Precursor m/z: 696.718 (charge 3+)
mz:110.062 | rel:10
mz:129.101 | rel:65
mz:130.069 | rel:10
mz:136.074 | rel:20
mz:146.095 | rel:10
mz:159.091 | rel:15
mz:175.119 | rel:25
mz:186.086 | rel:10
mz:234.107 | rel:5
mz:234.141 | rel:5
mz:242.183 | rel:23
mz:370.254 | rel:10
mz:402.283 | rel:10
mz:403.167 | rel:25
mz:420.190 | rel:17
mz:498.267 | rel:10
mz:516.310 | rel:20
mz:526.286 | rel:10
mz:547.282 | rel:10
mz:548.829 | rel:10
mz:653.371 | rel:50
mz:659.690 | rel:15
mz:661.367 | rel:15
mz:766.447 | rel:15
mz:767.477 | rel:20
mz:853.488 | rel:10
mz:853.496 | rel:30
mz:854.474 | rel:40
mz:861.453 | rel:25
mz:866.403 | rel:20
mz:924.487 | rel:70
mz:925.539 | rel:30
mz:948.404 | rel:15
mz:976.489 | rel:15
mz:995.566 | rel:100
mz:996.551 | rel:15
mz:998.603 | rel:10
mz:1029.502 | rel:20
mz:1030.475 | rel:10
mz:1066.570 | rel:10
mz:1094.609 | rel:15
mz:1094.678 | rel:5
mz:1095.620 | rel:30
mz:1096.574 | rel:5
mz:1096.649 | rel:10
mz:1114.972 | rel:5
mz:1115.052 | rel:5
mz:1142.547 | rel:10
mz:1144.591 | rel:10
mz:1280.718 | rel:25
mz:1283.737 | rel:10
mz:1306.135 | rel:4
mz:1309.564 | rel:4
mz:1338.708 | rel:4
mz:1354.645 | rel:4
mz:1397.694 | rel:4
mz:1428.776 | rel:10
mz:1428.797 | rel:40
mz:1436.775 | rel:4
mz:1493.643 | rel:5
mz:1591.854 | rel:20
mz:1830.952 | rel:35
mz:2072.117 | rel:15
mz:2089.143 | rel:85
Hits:
#1 LKQQYFWVAASLHDIIR: secure
Mods: none
Chemical formula: C99H150N26O24
Bonds covered: 9 of 16
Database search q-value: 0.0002
Neutral mass: 2087.132 Da
Assignments:
* 136.07 = imm Y
* 159.09 = imm W
* 175.12 = y1
* 242.18 = b2
* 420.19 = internal QQY
* 516.31 = y4
* 653.37 = y5
* 661.37 = b5
* 766.45 = y6
* 853.49 = y7
* 976.49 = b7-H2O
* 995.57 = y9
* 1280.72 = y11

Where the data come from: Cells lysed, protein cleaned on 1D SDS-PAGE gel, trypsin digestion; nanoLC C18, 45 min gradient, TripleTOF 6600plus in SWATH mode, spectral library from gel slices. Experimental condition: organism: Schwanniomyces etchellsii; strain: CECT 11406; material: yeast cells. Proteins were digested with trypsin. Acquisition was done on TripleTOF 6600+.